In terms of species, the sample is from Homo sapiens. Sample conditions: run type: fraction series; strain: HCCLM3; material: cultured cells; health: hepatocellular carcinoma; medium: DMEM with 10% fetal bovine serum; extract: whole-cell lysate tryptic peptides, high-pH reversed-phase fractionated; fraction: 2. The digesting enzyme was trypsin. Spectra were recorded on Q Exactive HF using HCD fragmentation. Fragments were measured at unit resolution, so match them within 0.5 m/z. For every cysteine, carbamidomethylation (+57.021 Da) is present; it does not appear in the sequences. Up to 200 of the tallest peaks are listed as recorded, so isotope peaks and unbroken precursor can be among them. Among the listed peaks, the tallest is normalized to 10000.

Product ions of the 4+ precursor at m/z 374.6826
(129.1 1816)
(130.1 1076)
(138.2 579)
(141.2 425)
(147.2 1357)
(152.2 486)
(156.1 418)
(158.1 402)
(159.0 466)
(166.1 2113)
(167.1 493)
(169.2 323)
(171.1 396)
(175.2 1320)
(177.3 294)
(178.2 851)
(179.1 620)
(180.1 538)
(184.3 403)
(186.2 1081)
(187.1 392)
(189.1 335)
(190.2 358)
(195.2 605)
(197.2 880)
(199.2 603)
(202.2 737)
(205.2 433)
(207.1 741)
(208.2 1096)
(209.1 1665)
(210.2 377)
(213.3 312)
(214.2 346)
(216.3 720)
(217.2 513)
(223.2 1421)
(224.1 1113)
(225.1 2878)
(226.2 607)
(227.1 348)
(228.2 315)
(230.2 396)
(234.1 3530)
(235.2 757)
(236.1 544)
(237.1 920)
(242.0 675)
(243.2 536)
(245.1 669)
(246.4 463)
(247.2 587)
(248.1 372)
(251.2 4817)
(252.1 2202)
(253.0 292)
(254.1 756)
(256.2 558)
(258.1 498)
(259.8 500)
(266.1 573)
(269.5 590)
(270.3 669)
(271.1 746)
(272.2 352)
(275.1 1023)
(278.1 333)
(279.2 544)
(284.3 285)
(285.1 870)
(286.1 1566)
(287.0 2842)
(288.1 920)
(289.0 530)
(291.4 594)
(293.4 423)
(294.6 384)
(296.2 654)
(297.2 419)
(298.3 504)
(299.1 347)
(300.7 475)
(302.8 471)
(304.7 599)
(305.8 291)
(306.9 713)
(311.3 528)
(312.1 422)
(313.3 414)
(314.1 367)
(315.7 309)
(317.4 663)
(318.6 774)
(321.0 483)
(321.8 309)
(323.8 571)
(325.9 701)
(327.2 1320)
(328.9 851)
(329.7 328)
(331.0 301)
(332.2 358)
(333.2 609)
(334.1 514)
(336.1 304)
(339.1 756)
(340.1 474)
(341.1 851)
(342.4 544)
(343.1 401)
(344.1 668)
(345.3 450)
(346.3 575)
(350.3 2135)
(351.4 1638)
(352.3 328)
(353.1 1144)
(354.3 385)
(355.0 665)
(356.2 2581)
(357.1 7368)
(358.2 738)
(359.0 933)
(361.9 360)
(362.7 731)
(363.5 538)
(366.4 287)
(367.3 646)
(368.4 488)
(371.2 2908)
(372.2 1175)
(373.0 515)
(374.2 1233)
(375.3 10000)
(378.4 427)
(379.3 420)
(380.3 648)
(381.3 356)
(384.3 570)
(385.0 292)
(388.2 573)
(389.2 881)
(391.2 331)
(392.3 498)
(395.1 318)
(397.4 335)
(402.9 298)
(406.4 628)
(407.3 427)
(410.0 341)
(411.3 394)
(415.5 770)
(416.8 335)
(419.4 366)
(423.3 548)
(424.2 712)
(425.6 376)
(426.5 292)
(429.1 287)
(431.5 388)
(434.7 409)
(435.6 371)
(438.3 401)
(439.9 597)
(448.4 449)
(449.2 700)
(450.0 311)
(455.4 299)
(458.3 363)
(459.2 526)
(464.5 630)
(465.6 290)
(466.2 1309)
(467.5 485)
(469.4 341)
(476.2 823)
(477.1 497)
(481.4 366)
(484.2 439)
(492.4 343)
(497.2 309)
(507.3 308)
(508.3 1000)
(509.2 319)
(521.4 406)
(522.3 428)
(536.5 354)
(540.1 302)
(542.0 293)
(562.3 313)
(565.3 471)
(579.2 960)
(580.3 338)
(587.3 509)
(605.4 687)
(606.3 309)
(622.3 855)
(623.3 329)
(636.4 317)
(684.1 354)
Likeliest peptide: LHVNDASHNHHSK
P(correct): 99%
Precursor error: -4.2 ppm | Taxon: Homo sapiens | Observed mass: 1494.701 Da | Residues the ladder does not order: L1-H2, N4-D5
Marked peaks:
- y1-H2O+, 129.1
- y1+, 147.2
- a2+, 223.2
- y2+, 234.1
- b2+, 251.2
- b6++, 325.9
- b3+, 350.3
- y3+, 371.2
- y6++, 380.3
- y4+, 508.3
- y4+ iso1, 509.2
- b5+, 579.2
- b5+ iso1, 580.3
- y5+, 622.3